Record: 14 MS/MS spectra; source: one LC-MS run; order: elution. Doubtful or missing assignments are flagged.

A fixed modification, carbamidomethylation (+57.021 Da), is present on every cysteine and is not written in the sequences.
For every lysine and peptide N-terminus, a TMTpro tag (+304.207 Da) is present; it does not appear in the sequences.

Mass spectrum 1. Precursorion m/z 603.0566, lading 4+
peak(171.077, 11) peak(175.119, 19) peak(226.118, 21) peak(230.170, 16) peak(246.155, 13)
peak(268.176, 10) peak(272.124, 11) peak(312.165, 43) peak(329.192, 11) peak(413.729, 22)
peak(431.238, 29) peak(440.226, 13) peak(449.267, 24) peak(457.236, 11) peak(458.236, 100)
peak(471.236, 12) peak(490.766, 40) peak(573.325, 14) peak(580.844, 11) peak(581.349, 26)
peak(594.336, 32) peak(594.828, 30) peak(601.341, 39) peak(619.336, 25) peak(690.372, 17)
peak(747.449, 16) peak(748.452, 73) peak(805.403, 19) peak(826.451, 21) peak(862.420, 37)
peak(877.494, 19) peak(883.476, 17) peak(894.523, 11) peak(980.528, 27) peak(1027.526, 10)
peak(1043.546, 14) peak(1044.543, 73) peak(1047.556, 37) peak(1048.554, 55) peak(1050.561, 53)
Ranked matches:
#1 GSP(ox)GADGPAGAP(ox)GTPGPQGIAGQR [very weak, 35%]
Marked peaks: 175.119 = y1 | 226.118 = int. GPA | 272.124 = int. P(ox)GT | 413.729 = y8 2+ | 431.238 = y4 | 449.267 = b2 | 490.766 = y10 2+ | 601.341 = y6 | 619.336 = b4 | 690.372 = b5 | 805.403 = b6 | 826.451 = y8 | 862.420 = b7 | 883.476 = y9 | 980.528 = y10

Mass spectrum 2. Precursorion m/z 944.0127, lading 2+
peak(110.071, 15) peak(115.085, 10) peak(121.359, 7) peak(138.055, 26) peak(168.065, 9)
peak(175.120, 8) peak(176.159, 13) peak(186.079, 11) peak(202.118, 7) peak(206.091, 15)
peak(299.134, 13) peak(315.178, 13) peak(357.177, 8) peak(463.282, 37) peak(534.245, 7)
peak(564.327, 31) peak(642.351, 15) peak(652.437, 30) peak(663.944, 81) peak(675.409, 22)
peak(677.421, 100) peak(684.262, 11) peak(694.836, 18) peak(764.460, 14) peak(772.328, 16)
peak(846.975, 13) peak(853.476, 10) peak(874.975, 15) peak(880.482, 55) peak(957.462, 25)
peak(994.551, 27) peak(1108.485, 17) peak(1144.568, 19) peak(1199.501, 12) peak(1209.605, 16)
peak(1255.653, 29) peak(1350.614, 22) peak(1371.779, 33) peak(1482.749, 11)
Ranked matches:
#1 ASTTVETTDPEK [weak, 50%]
Marked peaks: 463.282 = b2 | 564.327 = b3 | 677.421 = y3 | 764.460 = b5 | 994.551 = b7

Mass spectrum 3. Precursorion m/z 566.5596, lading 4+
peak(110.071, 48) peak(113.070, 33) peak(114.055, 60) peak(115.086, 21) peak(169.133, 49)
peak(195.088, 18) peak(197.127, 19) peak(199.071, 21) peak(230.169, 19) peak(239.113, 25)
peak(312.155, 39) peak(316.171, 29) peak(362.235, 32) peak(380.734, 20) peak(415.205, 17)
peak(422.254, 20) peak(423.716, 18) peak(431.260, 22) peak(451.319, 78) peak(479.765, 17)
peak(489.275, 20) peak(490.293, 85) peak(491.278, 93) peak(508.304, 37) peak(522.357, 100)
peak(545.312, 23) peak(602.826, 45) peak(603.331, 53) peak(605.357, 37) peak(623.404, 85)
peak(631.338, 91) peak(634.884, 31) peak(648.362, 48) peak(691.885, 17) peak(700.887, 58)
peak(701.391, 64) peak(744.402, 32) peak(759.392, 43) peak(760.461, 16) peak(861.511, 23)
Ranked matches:
#1 GER(cit)QSPVDIDTHTAK [strong, 90%]
Elemental formula: C84[13C]14H161N23[15N]4O33
Bond coverage: 12 of 14
Marked peaks: 110.071 = imm H | 169.133 = int. PV-CO | 197.127 = int. PV | 239.113 = int. TH | 312.155 = int. PVD | 316.171 = b3-NH3 2+ | 362.235 = b1 | 380.734 = y4 2+ | 422.254 = y5-H2O 2+ | 423.716 = b5-NH3 2+ | 431.260 = y5 2+ | 451.319 = y1 | 479.765 = y6-H2O 2+ | 491.278 = b2 | 522.357 = y2 | 545.312 = y7 2+ | 602.826 = y8 2+ | 603.331 = y8 2+ M+1 | 623.404 = y3 | 631.338 = b3-NH3 | 648.362 = b3 | 691.885 = y10-H2O 2+ | 700.887 = y10 2+ | 701.391 = y10 2+ M+1 | 744.402 = y11 2+ | 759.392 = b4-NH3 | 760.461 = y4 | 861.511 = y5

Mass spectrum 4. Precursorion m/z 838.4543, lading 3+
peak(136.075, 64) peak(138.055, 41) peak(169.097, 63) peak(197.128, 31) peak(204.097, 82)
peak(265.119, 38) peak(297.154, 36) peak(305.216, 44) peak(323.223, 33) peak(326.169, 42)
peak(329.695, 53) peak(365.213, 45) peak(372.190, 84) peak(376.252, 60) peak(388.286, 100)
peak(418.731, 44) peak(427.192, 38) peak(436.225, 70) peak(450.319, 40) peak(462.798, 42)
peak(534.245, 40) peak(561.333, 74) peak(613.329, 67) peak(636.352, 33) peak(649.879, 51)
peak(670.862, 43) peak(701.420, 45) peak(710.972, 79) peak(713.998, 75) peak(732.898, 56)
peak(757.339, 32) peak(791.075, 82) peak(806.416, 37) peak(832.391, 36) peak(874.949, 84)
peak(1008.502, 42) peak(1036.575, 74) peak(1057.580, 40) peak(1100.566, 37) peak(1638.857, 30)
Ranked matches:
#1 AQGPAASAEEPKPVEAPAAN [weak, 50%]
Marked peaks: 204.097 = y2 | 305.216 = intact tag | 372.190 = y4 | 376.252 = b1 | 561.333 = b3

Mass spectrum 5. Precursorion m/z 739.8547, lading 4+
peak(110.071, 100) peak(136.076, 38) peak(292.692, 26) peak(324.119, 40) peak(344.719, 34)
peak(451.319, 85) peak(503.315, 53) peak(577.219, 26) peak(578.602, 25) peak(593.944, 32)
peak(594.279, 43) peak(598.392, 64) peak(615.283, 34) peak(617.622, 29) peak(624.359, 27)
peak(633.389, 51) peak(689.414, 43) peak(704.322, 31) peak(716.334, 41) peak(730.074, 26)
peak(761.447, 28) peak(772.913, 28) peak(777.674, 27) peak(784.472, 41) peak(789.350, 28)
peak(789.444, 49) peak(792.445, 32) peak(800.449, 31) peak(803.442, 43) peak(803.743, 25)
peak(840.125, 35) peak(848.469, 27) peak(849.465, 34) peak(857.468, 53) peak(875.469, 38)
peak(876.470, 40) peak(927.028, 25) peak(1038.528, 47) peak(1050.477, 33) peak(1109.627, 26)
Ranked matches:
#1 SQLESHSDQN(deam)M(ox)HQAEEWFK [moderate, 65%]
#2 SQLESHSDQ(deam)NM(ox)HQAEEWFK [very weak, 10%]
The doubt is over which residue is modified.
Marked peaks for the leading candidate: 110.071 = imm H | 451.319 = y1 | 598.392 = y2 | 615.283 = b13 3+ | 633.389 = b3 | 716.334 = b10 2+ | 784.472 = y3 | 849.465 = b5

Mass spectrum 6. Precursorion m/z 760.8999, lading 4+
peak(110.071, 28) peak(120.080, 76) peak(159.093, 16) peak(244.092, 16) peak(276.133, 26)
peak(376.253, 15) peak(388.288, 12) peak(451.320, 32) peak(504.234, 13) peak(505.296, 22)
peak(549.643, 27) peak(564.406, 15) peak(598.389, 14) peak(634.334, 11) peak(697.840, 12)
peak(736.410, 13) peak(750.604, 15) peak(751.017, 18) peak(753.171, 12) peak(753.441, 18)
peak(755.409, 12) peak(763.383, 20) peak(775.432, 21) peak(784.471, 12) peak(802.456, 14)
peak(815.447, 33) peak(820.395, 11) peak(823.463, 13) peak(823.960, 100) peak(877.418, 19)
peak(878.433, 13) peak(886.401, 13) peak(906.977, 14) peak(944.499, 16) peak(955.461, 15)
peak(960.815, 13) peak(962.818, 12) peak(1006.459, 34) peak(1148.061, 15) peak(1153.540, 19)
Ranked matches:
#1 AEEENEFQIPGRTRPSSDQ(deam)LK [strong, 90%]
Elemental formula: C118[13C]14H212N32[15N]4O45
Bond coverage: 11 of 20
Marked peaks: 120.080 = imm F | 244.092 = int. EN | 276.133 = int. FQ | 376.253 = b1 | 451.320 = y1 | 505.296 = b2 | 549.643 = y12 3+ | 564.406 = y2 | 634.334 = b3 | 763.383 = b4 | 775.432 = y11 2+ | 815.447 = y12-NH3 2+ | 823.960 = y12 2+ | 877.418 = b5 | 1006.459 = b6 | 1153.540 = b7

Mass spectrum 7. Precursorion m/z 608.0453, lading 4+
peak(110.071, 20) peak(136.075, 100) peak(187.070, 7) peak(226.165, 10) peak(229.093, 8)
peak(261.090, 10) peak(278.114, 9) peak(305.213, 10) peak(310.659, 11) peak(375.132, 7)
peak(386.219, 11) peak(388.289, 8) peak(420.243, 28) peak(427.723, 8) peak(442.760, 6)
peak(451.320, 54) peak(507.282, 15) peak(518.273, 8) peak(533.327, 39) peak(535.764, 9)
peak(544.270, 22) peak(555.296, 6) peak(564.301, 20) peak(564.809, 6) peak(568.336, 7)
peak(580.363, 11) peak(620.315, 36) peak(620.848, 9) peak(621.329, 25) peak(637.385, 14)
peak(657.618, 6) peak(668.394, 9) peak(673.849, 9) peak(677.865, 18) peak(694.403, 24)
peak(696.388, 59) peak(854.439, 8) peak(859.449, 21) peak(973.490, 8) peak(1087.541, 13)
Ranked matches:
#1 DIYYNNMEEVCGGEK [very strong, 99%]
Elemental formula: C92[13C]14H163N21[15N]4O35S2
Bond coverage: 11 of 14
Marked peaks: 136.075 = imm Y | 187.070 = int. GE | 226.165 = y1 2+ | 229.093 = int. NN | 261.090 = int. ME | 278.114 = int. YN | 305.213 = intact tag | 375.132 = int. NME | 420.243 = b1 | 427.723 = y5 2+ | 451.320 = y1 | 533.327 = b2 | 580.363 = y2 | 637.385 = y3 | 668.394 = a3 | 694.403 = y4 | 696.388 = b3 | 854.439 = y5 | 859.449 = b4 | 973.490 = b5 | 1087.541 = b6

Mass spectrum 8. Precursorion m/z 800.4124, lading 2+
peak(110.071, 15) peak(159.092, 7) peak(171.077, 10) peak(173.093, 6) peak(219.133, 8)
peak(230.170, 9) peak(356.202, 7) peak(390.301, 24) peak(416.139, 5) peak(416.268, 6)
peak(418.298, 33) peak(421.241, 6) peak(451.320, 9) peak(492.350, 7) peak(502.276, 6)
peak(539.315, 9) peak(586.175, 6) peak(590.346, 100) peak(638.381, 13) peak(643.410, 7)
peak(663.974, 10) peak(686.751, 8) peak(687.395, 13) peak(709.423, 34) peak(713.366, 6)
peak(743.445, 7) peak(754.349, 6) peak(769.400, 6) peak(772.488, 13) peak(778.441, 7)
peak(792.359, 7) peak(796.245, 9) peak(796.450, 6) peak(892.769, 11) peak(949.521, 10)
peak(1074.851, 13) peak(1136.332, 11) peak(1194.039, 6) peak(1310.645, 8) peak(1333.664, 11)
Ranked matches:
#1 SFVASNDEGVATV [very strong, 99%]
Elemental formula: C63[13C]7H111N15[15N]2O25
Bond coverage: 6 of 12
Cleavage: one end was not made by the enzyme
Marked peaks: 219.133 = y2 | 539.315 = b2 | 638.381 = b3 | 709.423 = b4 | 778.441 = b5-H2O | 796.450 = b5 | 1310.645 = b10

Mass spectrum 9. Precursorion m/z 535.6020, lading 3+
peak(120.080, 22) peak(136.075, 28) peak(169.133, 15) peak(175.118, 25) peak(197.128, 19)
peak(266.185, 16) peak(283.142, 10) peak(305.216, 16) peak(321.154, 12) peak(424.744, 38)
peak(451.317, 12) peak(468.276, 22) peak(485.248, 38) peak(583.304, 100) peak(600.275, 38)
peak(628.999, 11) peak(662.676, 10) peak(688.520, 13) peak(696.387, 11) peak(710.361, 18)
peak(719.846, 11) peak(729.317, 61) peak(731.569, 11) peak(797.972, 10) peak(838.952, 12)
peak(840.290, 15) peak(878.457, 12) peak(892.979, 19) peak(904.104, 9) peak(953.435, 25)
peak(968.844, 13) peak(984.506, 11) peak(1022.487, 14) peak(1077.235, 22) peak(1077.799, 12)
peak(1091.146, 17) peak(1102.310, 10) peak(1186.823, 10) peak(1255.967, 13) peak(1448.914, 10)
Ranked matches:
#1 YDPT(-h2o)IEDFYR [strong, 85%]
Elemental formula: C69[13C]7H106N14[15N]2O22
Bond coverage: 6 of 9
Marked peaks: 120.080 = imm F | 136.075 = imm Y | 169.133 = int. T(-h2o)I-CO | 175.118 = y1 | 197.128 = int. T(-h2o)I | 305.216 = intact tag | 321.154 = y2-NH3 | 468.276 = b1 | 485.248 = y3 | 583.304 = b2 | 600.275 = y4 | 729.317 = y5 | 1022.487 = y8

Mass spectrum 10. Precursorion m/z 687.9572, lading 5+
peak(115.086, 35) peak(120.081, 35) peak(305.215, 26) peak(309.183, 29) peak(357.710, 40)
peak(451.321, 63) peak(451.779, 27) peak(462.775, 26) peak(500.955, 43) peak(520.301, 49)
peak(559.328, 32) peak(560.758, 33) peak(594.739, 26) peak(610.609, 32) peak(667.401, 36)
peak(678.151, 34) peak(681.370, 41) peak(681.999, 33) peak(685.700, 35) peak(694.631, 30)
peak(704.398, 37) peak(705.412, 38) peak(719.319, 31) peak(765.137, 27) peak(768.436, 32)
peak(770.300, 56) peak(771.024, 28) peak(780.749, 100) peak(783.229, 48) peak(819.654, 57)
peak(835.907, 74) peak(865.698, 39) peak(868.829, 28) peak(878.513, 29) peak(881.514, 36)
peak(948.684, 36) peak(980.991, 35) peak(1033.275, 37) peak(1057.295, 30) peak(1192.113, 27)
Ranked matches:
#1 SQPPPLPPPPPPAQETQEPSPILDSEETR [weak, 50%]
Marked peaks: 305.215 = intact tag | 520.301 = b2

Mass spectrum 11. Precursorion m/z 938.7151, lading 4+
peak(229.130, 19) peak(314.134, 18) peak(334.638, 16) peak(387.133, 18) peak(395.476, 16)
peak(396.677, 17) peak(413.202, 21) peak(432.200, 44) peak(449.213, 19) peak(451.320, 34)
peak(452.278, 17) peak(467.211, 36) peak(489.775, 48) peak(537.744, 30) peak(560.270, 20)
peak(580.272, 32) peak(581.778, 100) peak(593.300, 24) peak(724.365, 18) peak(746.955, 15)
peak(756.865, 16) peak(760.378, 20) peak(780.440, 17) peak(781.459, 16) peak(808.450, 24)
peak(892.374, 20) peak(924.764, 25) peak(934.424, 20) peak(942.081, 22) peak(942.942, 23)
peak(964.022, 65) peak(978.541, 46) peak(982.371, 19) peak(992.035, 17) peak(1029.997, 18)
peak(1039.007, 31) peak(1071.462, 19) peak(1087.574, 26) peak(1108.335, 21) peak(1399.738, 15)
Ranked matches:
#1 CDPDAARAIVDALPPPCESACTVPTDVDK picked at isotope +3 [weak, 60%]
Marked peaks: 314.134 = int. PTD | 387.133 = int. PCE | 413.202 = int. VPTD | 451.320 = y1 | 489.775 = y6 2+ | 580.272 = b2 | 780.440 = y4 | 934.424 = b6 | 978.541 = y6 | 1029.997 = y16-H2O 2+ | 1039.007 = y16 2+

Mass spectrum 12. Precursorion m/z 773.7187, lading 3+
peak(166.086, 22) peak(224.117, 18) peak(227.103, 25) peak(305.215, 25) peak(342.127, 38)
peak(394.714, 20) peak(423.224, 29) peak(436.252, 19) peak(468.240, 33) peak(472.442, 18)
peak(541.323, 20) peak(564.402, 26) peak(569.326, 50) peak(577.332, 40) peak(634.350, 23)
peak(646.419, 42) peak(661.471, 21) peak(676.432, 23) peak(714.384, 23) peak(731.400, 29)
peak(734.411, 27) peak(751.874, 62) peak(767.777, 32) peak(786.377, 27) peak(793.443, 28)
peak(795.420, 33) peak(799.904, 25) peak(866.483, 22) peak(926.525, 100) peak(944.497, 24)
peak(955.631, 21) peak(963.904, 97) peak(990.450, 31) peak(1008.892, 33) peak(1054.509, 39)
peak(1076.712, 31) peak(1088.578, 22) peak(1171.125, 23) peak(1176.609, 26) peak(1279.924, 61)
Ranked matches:
#1 GTGGGPGGPEGGDAEGPITALTF [weak, 60%]
Marked peaks: 166.086 = y1 | 305.215 = intact tag | 577.332 = b4 | 634.350 = b5 | 731.400 = b6

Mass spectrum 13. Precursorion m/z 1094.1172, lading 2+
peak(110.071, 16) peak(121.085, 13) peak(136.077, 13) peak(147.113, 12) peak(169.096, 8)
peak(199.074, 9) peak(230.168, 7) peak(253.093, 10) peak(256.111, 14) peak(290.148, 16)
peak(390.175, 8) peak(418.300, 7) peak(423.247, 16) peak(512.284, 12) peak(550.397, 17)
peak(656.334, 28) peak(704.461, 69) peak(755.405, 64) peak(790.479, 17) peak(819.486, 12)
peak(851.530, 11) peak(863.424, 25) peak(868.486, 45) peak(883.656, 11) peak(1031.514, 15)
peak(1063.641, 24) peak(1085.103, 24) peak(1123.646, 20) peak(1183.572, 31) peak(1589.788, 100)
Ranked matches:
#1 MYGVLPWNAFPGKV [strong, 90%]
Elemental formula: C93[13C]14H161N19[15N]4O23S
Bond coverage: 6 of 13
Cleavage: one end was not made by the enzyme
Marked peaks: 136.077 = imm Y | 550.397 = y2 | 656.334 = b3 | 704.461 = y4 | 755.405 = b4 | 851.530 = y5 | 868.486 = b5 | 1085.103 = precursor-H2O 2+

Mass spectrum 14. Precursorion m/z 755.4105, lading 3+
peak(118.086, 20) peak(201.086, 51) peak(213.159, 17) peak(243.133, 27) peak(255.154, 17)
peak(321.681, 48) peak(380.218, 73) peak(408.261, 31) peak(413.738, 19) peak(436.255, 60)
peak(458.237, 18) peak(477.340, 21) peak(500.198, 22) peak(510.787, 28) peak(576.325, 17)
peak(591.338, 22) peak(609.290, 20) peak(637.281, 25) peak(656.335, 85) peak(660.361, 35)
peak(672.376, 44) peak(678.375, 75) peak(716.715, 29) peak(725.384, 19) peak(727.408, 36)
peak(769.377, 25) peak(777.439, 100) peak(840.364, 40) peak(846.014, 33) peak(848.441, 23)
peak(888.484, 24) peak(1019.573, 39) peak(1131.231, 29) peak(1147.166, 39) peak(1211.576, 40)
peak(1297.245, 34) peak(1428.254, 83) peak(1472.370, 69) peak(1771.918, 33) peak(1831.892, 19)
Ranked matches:
#1 GAASSVLELTEAELVTAEAV [strong, 85%]
Elemental formula: C92[13C]7H167N21[15N]2O36
Bond coverage: 5 of 19
Cleavage: one end was not made by the enzyme
Marked peaks: 118.086 = y1 | 591.338 = b4 | 660.361 = b5-H2O | 678.375 = b5 | 777.439 = b6 | 1019.573 = b8

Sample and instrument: Taxonomy: Homo sapiens. Recorded for this sample: run type: fraction series; material: spinal cord tissue; extract: high-pH reversed-phase peptide fraction; fraction: 54. Digestion enzyme: trypsin. Fragmentation: HCD; instrument: Orbitrap Astral.